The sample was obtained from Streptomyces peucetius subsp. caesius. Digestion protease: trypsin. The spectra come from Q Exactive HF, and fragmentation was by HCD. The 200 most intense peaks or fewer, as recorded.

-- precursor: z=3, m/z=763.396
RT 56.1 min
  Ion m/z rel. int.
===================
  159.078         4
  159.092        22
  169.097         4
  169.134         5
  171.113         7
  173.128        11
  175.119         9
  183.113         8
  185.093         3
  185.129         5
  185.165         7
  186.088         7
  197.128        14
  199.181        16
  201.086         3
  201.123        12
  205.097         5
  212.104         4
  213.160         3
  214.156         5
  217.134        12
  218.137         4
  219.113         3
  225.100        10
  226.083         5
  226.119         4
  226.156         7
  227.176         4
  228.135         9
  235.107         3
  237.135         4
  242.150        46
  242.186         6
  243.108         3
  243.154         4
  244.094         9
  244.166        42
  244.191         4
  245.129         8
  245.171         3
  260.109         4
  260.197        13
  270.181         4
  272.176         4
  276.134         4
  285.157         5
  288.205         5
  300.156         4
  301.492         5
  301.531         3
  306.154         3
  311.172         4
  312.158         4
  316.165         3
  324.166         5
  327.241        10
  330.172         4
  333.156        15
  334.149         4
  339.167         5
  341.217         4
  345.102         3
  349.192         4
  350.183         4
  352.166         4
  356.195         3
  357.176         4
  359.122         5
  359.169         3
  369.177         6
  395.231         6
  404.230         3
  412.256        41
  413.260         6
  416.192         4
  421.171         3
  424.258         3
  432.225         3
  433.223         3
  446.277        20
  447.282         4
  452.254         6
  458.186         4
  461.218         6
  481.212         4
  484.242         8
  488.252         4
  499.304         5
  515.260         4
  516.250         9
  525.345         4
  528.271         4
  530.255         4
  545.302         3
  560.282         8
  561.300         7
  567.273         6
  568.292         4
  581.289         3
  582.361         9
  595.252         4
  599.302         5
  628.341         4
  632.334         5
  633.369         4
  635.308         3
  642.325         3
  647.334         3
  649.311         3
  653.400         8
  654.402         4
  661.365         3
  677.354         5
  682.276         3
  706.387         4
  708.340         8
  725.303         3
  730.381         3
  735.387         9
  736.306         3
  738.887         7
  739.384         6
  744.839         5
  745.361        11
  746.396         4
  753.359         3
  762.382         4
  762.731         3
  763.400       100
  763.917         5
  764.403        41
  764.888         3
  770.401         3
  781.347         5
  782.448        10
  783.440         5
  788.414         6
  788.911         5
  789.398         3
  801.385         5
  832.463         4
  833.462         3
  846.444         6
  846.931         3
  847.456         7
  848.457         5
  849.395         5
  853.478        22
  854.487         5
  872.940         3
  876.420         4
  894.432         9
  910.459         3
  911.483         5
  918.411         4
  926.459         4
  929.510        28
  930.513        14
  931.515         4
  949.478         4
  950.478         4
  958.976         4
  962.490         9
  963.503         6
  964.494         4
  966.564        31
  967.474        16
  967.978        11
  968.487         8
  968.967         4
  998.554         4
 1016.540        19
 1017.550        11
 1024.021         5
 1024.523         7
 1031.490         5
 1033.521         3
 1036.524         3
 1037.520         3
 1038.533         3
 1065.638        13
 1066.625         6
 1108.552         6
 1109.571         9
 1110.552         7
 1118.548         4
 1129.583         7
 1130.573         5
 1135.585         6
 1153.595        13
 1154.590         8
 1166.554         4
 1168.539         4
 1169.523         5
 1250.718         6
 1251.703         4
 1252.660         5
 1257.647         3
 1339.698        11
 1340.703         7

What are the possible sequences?
#1 AGLLNEDVHSVHSPSLADWLK, probability 99%

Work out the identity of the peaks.
  260.197 y2
  446.277 y3
  561.300 y4
  632.334 y5
  832.463 y7
  929.510 y8
  1016.540 y9
  1153.595 y10
  1252.660 y11
  1339.698 y12
  738.887 y13++
  788.414 y14++
  910.459 y16++
  967.474 y17++
  1024.021 y18++
  242.150 b3
  949.478 b9
  1036.524 b10
  1135.585 b11
  568.292 b11++
  242.186 y2-H2O
  911.483 y8-H2O
  730.381 y13-NH3++
  958.976 y17-NH3++
  452.254 b5-NH3
  581.289 b6-NH3
  1118.548 b11-NH3
  214.156 a3
  300.156 internal LAD
  306.154 internal VHS-H2O
  324.166 internal VHS
  339.167 internal LNE-H2O
  341.217 internal LLN
  357.176 internal LNE
  359.122 internal NED
  458.186 internal NEDV
  484.242 internal PSLAD
  159.092 immonium W
  243.154 b3 M+1
  447.282 y3 M+1
  739.384 y13++ M+1
  788.911 y14++ M+1
  833.462 y7 M+1
  930.513 y8 M+1
  931.515 y8 M+2
  950.478 b9 M+1
  967.978 y17++ M+1
  968.487 y17++ M+2
  1017.550 y9 M+1
  1024.523 y18++ M+1
  1037.520 b10 M+1
  1154.590 y10 M+1
  1340.703 y12 M+1